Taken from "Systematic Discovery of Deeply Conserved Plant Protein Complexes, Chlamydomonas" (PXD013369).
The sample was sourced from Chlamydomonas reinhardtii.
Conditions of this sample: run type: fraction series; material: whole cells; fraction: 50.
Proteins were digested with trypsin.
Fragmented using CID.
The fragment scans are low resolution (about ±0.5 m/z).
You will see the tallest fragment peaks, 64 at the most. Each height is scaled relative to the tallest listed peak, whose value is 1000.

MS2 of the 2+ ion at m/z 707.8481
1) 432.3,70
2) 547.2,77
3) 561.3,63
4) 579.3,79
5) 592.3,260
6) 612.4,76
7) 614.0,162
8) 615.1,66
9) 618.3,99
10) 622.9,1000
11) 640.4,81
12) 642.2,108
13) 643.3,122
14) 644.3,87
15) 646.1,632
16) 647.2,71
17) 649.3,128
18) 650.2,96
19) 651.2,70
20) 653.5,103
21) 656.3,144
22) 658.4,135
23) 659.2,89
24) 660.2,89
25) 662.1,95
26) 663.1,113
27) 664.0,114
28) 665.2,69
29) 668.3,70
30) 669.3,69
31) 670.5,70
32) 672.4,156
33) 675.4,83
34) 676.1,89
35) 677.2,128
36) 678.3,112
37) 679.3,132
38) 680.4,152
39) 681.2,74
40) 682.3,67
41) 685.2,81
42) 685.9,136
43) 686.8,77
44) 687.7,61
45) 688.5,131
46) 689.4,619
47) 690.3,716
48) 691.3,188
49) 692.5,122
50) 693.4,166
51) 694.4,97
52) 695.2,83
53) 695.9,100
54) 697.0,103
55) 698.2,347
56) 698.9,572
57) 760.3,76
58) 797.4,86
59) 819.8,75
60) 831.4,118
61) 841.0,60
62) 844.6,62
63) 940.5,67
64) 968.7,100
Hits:
1. GLPSGTAAAAADEQR	near certain
Formula: C57H95N19O23 | Theoretical neutral mass: 1413.6848 Da | Mass error: -2.2 ppm | Share of listed intensity explained: 29%
Marked peaks: 432.3 y3+; 547.2 y4+; 618.3 y5+; 622.9 y13++; 679.3 y14++; 689.4 y6+; 698.9 precursor-H2O++; 760.3 y7+; 797.4 b10+; 831.4 y8+